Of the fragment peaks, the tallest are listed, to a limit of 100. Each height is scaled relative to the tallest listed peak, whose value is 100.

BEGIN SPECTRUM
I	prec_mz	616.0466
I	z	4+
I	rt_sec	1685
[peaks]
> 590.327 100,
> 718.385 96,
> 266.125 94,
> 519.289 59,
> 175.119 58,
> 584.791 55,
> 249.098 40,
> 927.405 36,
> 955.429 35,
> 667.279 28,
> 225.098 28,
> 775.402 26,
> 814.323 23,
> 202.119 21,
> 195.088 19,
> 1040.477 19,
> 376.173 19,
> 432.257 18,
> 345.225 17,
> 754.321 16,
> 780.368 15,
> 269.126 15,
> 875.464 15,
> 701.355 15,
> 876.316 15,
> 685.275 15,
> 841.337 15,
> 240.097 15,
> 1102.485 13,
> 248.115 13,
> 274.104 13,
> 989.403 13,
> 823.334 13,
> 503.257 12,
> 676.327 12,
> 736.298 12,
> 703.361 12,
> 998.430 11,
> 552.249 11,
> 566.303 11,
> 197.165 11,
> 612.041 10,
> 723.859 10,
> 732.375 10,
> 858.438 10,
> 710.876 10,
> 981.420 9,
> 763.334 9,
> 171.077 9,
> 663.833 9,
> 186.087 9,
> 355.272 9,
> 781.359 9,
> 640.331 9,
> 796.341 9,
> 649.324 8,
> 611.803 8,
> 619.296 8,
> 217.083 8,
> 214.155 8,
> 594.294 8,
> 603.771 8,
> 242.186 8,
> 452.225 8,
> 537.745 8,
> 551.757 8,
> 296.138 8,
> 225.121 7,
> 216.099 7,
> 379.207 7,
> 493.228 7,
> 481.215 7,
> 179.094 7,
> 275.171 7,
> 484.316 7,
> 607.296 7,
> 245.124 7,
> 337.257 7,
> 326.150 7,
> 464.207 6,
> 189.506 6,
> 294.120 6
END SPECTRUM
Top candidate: HQLQSADSSRHSGTGHGQASSAVR (confidence 99%)
Modified residues: none; Chemical formula: C97H157N39O37; Calculated mass: 2460.1603 Da; Mass error: -1.2 ppm; Intensity explained: 49%; Cleavages seen: 13 of 23; Species: Homo sapiens; Precursor neutral mass: 2460.157 Da; Order taken from the database: H1-Q2, Q4-S5, A6-D7, H11-H16, A22-V23
Annotated peaks: y1 (175.12) | internal-GQ (186.09) | internal-GH (195.09) | internal-QS (216.10) | internal-HS (225.10) | b2-H2O (248.12) | b2-NH3 (249.10) | b2 (266.13) | internal-SAD (274.10) | internal-TGH (296.14) | y3 (345.23) | b3 (379.21) | y4 (432.26) | y15³⁺ (503.26) | y5 (519.29) | a5 (566.30) | y6 (590.33) | b5 (594.29) | y14²⁺ (676.33) | y7-NH3 (701.36) | y7 (718.39) | b7-NH3 (763.33) | y8 (775.40) | b7 (780.37)

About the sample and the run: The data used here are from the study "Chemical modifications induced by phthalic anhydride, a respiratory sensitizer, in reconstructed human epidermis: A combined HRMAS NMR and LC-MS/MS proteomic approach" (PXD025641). Sampled organism(s): Homo sapiens. Conditions of this sample: material: reconstructed human epidermis; treatment: phthalic anhydride (13C). The protease here was trypsin. Recorded on Q Exactive HF.